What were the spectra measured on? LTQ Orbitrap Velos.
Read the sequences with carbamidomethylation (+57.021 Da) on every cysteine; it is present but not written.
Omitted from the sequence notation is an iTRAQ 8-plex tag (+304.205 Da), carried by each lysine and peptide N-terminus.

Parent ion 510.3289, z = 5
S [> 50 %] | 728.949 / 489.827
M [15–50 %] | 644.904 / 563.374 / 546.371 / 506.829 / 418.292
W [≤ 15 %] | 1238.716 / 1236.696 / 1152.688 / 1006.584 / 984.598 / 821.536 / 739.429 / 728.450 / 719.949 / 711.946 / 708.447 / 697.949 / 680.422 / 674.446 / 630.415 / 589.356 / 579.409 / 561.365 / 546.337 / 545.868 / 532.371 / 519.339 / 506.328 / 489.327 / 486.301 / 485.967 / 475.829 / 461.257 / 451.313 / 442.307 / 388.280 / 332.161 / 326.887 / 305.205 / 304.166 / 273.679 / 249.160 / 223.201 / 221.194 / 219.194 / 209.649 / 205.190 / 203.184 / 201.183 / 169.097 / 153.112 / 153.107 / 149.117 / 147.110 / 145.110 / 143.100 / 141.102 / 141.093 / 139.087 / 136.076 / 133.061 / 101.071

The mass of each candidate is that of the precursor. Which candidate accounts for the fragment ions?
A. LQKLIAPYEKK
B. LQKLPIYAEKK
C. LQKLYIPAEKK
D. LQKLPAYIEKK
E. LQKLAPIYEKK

Answer: D

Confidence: 0.99
Explained peaks:
| m/z | ion |
|---|---|
| 489.827 | b3 2+ |
| 728.949 | y7 2+ |
| 546.371 | b4 2+ |
| 563.374 | y4 2+ |
| 418.292 | b1 |
| 506.829 | y3 2+ |
| 644.904 | y5 2+ |
| 680.422 | y6 2+ |
| 442.307 | y2 2+ |
| 630.415 | b6 2+ |
| 451.313 | y1 |
| 136.076 | immonium Y |
| 486.301 | y7 3+ |
| 169.097 | PA internal |
| 332.161 | PAY internal |
| 711.946 | b7 2+ |
| 141.102 | PA-CO internal |
| 101.071 | immonium Q |
| 674.446 | QKL internal |
| 561.365 | QK internal |
| 1006.584 | PAYIEK internal |
| 719.949 | y7-H2O 2+ |